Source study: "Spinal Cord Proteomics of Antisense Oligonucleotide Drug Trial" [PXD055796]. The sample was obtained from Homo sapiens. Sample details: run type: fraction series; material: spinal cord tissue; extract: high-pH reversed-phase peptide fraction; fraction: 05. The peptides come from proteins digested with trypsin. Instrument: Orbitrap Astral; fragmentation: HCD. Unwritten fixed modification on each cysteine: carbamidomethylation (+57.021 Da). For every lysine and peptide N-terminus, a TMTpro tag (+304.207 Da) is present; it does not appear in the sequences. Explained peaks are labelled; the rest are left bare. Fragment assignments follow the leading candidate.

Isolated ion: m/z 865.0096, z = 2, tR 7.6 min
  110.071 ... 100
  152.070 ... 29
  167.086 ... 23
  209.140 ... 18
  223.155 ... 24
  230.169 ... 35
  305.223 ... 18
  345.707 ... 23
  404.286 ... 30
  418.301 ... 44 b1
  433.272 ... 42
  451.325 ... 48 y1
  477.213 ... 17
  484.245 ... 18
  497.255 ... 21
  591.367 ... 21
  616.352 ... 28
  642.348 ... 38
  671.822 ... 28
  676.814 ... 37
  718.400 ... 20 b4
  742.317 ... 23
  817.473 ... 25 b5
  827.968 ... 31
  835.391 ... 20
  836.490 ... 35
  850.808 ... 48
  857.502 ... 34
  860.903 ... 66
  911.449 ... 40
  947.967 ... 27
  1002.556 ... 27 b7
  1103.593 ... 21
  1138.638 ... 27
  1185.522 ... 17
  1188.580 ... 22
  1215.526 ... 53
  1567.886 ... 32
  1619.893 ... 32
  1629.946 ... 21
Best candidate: LGENVANIYK
Confidence in the match: 90%
Alternatives: n/a
Modifications: only the fixed ones | Chemical formula: C66[13C]14H131N15[15N]4O22 | Cleavages seen: 5 of 9 | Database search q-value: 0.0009 | Protein match: F-box only protein 7 (FBXO7, Q9Y3I1) | Residues: 290-299 | Order taken from the database: G2-N4, A6-N7, I8-Y9